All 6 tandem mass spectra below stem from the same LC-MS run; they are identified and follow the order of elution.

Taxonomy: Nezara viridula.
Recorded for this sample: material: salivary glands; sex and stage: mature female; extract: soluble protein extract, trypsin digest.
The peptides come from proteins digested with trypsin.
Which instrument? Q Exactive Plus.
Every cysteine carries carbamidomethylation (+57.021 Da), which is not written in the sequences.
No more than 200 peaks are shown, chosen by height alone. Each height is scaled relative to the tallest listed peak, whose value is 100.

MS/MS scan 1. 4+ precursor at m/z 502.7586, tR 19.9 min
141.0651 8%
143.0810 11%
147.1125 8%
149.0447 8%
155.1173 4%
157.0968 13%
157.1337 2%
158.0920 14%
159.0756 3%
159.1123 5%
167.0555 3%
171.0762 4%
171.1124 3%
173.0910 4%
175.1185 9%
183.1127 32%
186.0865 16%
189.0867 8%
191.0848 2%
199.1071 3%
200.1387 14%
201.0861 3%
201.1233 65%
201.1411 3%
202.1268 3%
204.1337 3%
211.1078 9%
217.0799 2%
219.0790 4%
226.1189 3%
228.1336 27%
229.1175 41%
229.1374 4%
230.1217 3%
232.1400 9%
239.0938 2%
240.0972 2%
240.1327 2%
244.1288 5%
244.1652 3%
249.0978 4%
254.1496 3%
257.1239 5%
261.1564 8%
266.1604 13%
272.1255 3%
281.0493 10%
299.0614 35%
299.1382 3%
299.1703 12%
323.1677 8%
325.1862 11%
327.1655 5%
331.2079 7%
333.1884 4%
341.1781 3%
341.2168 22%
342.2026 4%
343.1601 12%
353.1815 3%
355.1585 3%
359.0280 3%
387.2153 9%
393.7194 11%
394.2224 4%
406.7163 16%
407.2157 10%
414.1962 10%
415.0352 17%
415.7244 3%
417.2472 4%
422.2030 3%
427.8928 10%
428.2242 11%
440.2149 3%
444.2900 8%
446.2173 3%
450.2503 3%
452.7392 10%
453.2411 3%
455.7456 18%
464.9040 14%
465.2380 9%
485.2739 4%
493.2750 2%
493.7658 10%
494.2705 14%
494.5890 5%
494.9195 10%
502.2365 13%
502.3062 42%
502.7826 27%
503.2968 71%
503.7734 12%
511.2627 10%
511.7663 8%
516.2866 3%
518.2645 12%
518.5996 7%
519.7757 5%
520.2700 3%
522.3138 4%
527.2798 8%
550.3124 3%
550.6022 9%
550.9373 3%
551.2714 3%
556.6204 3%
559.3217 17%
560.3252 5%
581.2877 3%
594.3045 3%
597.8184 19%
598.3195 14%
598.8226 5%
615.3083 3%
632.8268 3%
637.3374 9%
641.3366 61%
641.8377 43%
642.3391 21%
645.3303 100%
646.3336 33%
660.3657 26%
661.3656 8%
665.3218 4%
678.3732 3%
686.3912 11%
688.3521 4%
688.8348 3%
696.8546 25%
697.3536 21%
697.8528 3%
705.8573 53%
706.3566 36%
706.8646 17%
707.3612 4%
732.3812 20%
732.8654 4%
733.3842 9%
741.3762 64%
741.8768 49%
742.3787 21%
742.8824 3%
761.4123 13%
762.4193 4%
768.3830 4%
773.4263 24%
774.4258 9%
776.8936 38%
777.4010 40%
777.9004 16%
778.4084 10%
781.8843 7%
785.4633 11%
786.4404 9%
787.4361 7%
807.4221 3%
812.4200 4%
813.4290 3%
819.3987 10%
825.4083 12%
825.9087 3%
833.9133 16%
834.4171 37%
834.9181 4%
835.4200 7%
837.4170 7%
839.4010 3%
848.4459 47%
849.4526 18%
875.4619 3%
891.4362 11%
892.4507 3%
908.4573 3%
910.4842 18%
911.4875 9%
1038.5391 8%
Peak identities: 175.1185 = y1 +R, 232.1400 = y2 +G, 333.1884 = y3 +T, 645.3303 = y6 +PSQ, 323.1677 = y6²⁺, 773.4263 = y7 +K, 387.2153 = y7²⁺, 910.4842 = y8 +H, 455.7456 = y8²⁺, 1038.5391 = y9 +Q, 519.7757 = y9²⁺, 597.8184 = y11²⁺ +GV, 641.3366 = y12²⁺ +S, 427.8928 = y12³⁺, 705.8573 = y13²⁺ +E, 741.3762 = y14²⁺ +A, 494.5890 = y14³⁺, 776.8936 = y15²⁺ +A, 518.2645 = y15³⁺, 833.9133 = y16²⁺ +N, 229.1175 = b2 +LD, 342.2026 = b3 +L, 527.2798 = b5 +NA, 158.0920 = y1-NH3, 511.2627 = y9-NH3²⁺, 632.8268 = y12-NH3²⁺, 696.8546 = y13-H2O²⁺, 732.8654 = y14-NH3²⁺, 768.3830 = y15-NH3²⁺, 825.4083 = y16-NH3²⁺, 211.1078 = b2-H2O, 581.2877 = b6-NH3, 908.4573 = b18-H2O²⁺, 201.1233 = a2, 141.0651 = internal TG-H2O, 143.0810 = internal AA, 157.0968 = internal GV, 159.0756 = internal TG, 173.0910 = internal AE-CO, 186.0865 = internal NA, 189.0867 = internal ES-CO, 200.1387 = internal LN-CO, 201.0861 = internal AE, 217.0799 = internal ES, 226.1189 = internal SGV-H2O, 228.1336 = internal LN, 244.1288 = internal SGV, 257.1239 = internal NAA, 266.1604 = internal HK, 272.1255 = internal AAE, 299.1703 = internal LNA, 343.1601 = internal DLN, 394.2224 = internal QHK, 414.1962 = internal DLNA, 201.1411 = internal LN-CO iso1, 202.1268 = a2 iso1, 229.1374 = internal LN iso1, 230.1217 = b2 iso1, 428.2242 = y12³⁺ iso1, 511.7663 = y9-NH3²⁺ iso1, 518.5996 = y15³⁺ iso1, 598.3195 = y11²⁺ iso1, 598.8226 = y11²⁺ iso2, 641.8377 = y12²⁺ iso1, 642.3391 = y12²⁺ iso2, 646.3336 = y6 iso1, 697.3536 = y13-H2O²⁺ iso1, 697.8528 = y13-H2O²⁺ iso2, 706.3566 = y13²⁺ iso1, 706.8646 = y13²⁺ iso2, 707.3612 = y13²⁺ iso3, 741.8768 = y14²⁺ iso1, 742.3787 = y14²⁺ iso2, 742.8824 = y14²⁺ iso3, 774.4258 = y7 iso1, 777.4010 = y15²⁺ iso1, 777.9004 = y15²⁺ iso2, 778.4084 = y15²⁺ iso3, 825.9087 = y16-NH3²⁺ iso1, 911.4875 = y8 iso1
Sequence: LDLNAAESGVQHKPSQTGR (99%)
Modified residues: none; Precursor error: -4.0 ppm; Precursor neutral mass: 2007.005 Da; Order not shown by the fragments: L1-D2, G9-V10, P14-Q16

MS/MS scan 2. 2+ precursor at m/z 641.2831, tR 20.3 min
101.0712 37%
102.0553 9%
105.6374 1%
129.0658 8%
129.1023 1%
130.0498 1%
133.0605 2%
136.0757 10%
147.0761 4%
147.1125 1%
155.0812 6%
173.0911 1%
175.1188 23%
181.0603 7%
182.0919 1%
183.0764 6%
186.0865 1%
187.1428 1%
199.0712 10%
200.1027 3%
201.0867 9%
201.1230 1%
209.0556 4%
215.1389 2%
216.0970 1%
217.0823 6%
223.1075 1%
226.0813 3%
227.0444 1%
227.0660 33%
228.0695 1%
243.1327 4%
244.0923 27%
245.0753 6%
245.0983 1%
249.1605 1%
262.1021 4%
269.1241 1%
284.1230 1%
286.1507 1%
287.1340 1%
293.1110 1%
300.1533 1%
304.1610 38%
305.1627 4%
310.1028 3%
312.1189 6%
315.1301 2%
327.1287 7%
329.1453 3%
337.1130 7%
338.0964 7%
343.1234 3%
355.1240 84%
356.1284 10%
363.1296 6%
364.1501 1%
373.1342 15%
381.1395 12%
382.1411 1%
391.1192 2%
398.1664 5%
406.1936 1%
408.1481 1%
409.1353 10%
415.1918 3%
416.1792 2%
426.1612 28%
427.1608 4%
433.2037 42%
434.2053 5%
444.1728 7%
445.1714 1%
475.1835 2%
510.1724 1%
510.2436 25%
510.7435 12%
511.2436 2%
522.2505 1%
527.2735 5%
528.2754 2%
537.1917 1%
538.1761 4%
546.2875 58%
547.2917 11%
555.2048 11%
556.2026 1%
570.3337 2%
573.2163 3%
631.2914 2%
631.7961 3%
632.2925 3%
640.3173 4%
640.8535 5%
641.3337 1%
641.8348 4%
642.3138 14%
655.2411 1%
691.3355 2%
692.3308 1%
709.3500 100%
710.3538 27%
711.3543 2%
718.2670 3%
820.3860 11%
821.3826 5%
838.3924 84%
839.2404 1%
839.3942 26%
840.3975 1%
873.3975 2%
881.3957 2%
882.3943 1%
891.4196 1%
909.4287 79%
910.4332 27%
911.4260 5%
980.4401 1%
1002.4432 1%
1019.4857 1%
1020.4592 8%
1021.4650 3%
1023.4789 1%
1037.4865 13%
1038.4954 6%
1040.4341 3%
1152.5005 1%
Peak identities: 175.1188 = y1 +R, 304.1610 = y2 +E, 433.2037 = y3 +E, 546.2875 = y4 +L, 709.3500 = y5 +Y, 838.3924 = y6 +E, 909.4287 = y7 +A, 1037.4865 = y8 +Q, 245.0753 = b2 +ED, 373.1342 = b3 +Q, 444.1728 = b4 +A, 573.2163 = b5 +E, 286.1507 = y2-H2O, 287.1340 = y2-NH3, 415.1918 = y3-H2O, 416.1792 = y3-NH3, 528.2754 = y4-H2O, 691.3355 = y5-H2O, 820.3860 = y6-H2O, 891.4196 = y7-H2O, 1019.4857 = y8-H2O, 1020.4592 = y8-NH3, 510.2436 = y8-H2O²⁺, 227.0660 = b2-H2O, 355.1240 = b3-H2O, 426.1612 = b4-H2O, 555.2048 = b5-H2O, 718.2670 = b6-H2O, 102.0553 = a1, 217.0823 = a2, 173.0911 = internal AE-CO, 183.0764 = internal AE-H2O, 200.1027 = internal QA, 201.0867 = internal AE, 215.1389 = internal LE-CO, 216.0970 = internal DQ-CO, 243.1327 = internal LE, 244.0923 = internal DQ, 293.1110 = internal EY, 315.1301 = internal DQA, 329.1453 = internal QAE, 364.1501 = internal AEY, 406.1936 = internal EYL, 101.0712 = immonium Q, 136.0757 = immonium Y, 228.0695 = b2-H2O iso1, 245.0983 = internal DQ iso1, 305.1627 = y2 iso1, 356.1284 = b3-H2O iso1, 427.1608 = b4-H2O iso1, 434.2053 = y3 iso1, 510.7435 = y8-H2O²⁺ iso1, 511.2436 = y8-H2O²⁺ iso2, 547.2917 = y4 iso1, 710.3538 = y5 iso1, 711.3543 = y5 iso2, 821.3826 = y6-H2O iso1, 839.3942 = y6 iso1, 840.3975 = y6 iso2, 910.4332 = y7 iso1, 1021.4650 = y8-NH3 iso1, 1038.4954 = y8 iso1
Sequence: EDQAEYLEER (99%)
Modified residues: none; Precursor error: -0.3 ppm; Precursor neutral mass: 1280.552 Da; Order not shown by the fragments: E1-D2

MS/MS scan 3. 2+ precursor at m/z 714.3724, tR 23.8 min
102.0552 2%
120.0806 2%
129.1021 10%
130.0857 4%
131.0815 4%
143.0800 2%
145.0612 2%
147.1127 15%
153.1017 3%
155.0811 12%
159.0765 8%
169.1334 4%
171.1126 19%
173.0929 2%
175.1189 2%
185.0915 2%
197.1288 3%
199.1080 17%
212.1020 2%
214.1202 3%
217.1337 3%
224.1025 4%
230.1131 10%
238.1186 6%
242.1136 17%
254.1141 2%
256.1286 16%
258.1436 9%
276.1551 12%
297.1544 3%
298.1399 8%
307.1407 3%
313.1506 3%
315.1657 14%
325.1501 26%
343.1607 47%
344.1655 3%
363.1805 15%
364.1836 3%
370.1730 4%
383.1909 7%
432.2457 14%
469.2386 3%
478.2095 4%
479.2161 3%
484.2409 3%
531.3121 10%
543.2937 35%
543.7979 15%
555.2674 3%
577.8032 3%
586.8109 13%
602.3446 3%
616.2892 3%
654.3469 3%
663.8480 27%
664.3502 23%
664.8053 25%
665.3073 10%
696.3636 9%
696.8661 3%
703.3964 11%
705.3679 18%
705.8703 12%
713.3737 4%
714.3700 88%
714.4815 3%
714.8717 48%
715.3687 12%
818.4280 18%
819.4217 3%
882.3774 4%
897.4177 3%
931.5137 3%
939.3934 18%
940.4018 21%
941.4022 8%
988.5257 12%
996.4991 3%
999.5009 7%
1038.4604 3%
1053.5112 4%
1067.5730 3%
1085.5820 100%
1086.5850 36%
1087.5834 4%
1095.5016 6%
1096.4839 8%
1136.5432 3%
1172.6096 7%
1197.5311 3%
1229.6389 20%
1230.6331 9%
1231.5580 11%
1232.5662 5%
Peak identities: 147.1127 = y1 +K, 276.1551 = y2 +E, 432.2457 = y4 +GV, 531.3121 = y5 +V, 602.3446 = y6 +A, 703.3964 = y7 +T, 818.4280 = y8 +D, 931.5137 = y9 +I, 988.5257 = y10 +G, 1085.5820 = y11 +P, 543.2937 = y11²⁺, 1172.6096 = y12 +S, 586.8109 = y12²⁺, 1229.6389 = y13 +G, 663.8480 = y14²⁺ +P, 199.1080 = b2 +TP, 256.1286 = b3 +G, 343.1607 = b4 +S, 996.4991 = b11, 1053.5112 = b12 +G, 129.1021 = y1-H2O, 130.0857 = y1-NH3, 258.1436 = y2-H2O, 1067.5730 = y11-H2O, 577.8032 = y12-H2O²⁺, 238.1186 = b3-H2O, 325.1501 = b4-H2O, 171.1126 = a2, 315.1657 = a4, 705.3679 = precursor-H2O²⁺, 714.3700 = precursor²⁺, 145.0612 = internal GS, 155.0811 = internal PG, 173.0929 = internal TA, 185.0915 = internal SP, 224.1025 = internal PGS-H2O, 242.1136 = internal PGS, 383.1909 = internal PGID, 484.2409 = internal PGIDT, 102.0552 = immonium E, 344.1655 = b4 iso1, 543.7979 = y11²⁺ iso1, 664.3502 = y14²⁺ iso1, 705.8703 = precursor-H2O²⁺ iso1, 714.8717 = precursor²⁺ iso1, 715.3687 = precursor²⁺ iso2, 1086.5850 = y11 iso1, 1087.5834 = y11 iso2, 1230.6331 = y13 iso1
Sequence: TPGSPGIDTAVGVEK (99%)
Modified residues: none; Precursor error: -0.1 ppm; Precursor neutral mass: 1426.730 Da; Order not shown by the fragments: none

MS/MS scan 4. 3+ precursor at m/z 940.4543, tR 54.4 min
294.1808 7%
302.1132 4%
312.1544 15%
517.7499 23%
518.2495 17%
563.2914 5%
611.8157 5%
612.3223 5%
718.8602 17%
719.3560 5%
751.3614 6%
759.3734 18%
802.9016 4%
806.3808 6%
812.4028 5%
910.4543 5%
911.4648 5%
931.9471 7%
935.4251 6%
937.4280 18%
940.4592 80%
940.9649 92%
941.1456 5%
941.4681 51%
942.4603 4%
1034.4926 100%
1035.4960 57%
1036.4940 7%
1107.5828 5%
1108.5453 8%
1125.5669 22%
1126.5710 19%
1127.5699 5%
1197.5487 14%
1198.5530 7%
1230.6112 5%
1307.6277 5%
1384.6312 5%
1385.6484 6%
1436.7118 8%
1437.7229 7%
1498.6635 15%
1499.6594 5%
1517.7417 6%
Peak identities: 751.3614 = y7, 1034.4926 = y9 +PW, 517.7499 = y9²⁺, 1197.5487 = y10 +Y, 1498.6635 = y12 +DW, 1125.5669 = b10, 563.2914 = b10²⁺, 611.8157 = b11²⁺ +P, 1436.7118 = b13 +VD, 718.8602 = b13²⁺, 1108.5453 = b10-NH3, 802.9016 = b14-H2O²⁺, 302.1132 = internal DW, 312.1544 = internal PVD, 518.2495 = y9²⁺ iso1, 612.3223 = b11²⁺ iso1, 719.3560 = b13²⁺ iso1, 1035.4960 = y9 iso1, 1036.4940 = y9 iso2, 1126.5710 = b10 iso1, 1127.5699 = b10 iso2, 1198.5530 = y10 iso1, 1437.7229 = b13 iso1, 1499.6594 = y12 iso1
Sequence: SPYLLQHATNPVDWYPWGEEAFAK (90%)
Modified residues: none; Precursor error: +0.7 ppm; Precursor neutral mass: 2818.341 Da; Order not shown by the fragments: S1-N10, P16-W17, G18-K24

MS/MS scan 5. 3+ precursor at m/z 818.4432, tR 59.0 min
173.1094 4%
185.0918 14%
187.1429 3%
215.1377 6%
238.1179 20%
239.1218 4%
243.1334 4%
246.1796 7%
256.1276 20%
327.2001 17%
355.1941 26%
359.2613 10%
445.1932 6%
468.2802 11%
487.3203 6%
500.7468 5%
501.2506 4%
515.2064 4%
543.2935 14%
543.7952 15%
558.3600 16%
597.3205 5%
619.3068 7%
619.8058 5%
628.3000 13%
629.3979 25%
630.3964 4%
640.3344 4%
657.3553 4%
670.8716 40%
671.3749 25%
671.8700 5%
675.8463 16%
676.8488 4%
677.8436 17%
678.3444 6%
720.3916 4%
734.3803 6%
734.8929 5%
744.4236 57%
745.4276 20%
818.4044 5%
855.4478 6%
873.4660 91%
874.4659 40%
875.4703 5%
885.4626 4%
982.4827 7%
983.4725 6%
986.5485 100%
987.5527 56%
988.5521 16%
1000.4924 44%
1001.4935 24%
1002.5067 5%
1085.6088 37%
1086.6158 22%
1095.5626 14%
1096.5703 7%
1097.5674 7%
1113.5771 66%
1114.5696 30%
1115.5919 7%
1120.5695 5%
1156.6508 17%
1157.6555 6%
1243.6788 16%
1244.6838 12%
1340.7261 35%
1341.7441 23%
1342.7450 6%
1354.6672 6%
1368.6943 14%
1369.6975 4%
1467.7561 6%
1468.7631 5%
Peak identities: 246.1796 = y2 +VK, 359.2613 = y3 +L, 487.3203 = y4 +Q, 558.3600 = y5 +A, 629.3979 = y6 +A, 744.4236 = y7 +D, 873.4660 = y8 +E, 986.5485 = y9 +L, 1085.6088 = y10 +V, 1156.6508 = y11 +A, 1243.6788 = y12 +S, 1340.7261 = y13 +P, 670.8716 = y13²⁺, 657.3553 = b6, 885.4626 = b8 +ID, 1000.4924 = b9 +D, 500.7468 = b9²⁺, 1113.5771 = b10 +I, 1368.6943 = b13 +PSA, 1467.7561 = b14 +V, 734.3803 = b14²⁺, 855.4478 = b16²⁺ +LE, 640.3344 = b6-NH3, 982.4827 = b9-H2O, 983.4725 = b9-NH3, 1095.5626 = b10-H2O, 675.8463 = b13-H2O²⁺, 185.0918 = internal PS, 187.1429 = internal TI-CO, 215.1377 = internal TI, 238.1179 = internal PSA-H2O, 243.1334 = internal LE, 256.1276 = internal PSA, 355.1941 = internal PSAV, 445.1932 = internal TIDD, 468.2802 = internal PSAVL, 597.3205 = internal PSAVLE, 239.1218 = internal PSA-H2O iso1, 501.2506 = b9²⁺ iso1, 630.3964 = y6 iso1, 671.3749 = y13²⁺ iso1, 745.4276 = y7 iso1, 874.4659 = y8 iso1, 875.4703 = y8 iso2, 987.5527 = y9 iso1, 988.5521 = y9 iso2, 1001.4935 = b9 iso1, 1086.6158 = y10 iso1, 1096.5703 = b10-H2O iso1, 1097.5674 = b10-H2O iso2, 1157.6555 = y11 iso1, 1244.6838 = y12 iso1, 1369.6975 = b13 iso1, 1468.7631 = b14 iso1
Sequence: LKEGQTIDDIPSAVLEDAAQLVK (99%)
Modified residues: none; Precursor error: +0.7 ppm; Precursor neutral mass: 2452.308 Da; Order not shown by the fragments: L1-T6, I7-D8, V22-K23

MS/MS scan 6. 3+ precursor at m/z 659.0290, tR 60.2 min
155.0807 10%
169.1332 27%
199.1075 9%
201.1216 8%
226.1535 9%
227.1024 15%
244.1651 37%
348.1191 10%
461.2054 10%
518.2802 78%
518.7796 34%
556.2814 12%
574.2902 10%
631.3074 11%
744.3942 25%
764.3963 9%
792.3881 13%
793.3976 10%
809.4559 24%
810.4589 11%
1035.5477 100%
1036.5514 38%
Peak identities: 244.1651 = y2 +PK, 809.4559 = y7, 1035.5477 = y9 +PE, 518.2802 = y9²⁺, 201.1216 = b2 +IS, 461.2054 = b4 +EM, 574.2902 = b5 +L, 744.3942 = b7 +LG, 226.1535 = y2-H2O, 556.2814 = b5-H2O, 155.0807 = internal GP, 199.1075 = internal PE-CO, 227.1024 = internal PE, 348.1191 = internal SEM, 518.7796 = y9²⁺ iso1, 810.4589 = y7 iso1, 1036.5514 = y9 iso1
Sequence: ISEMLLGPVPEGFTFLPK (90%)
Modified residues: none; Precursor error: +5.8 ppm; Precursor neutral mass: 1974.065 Da; Order not shown by the fragments: I1-S2, E3-M4, L6-G7, P8-V9, P10-E11, G12-L16, P17-K18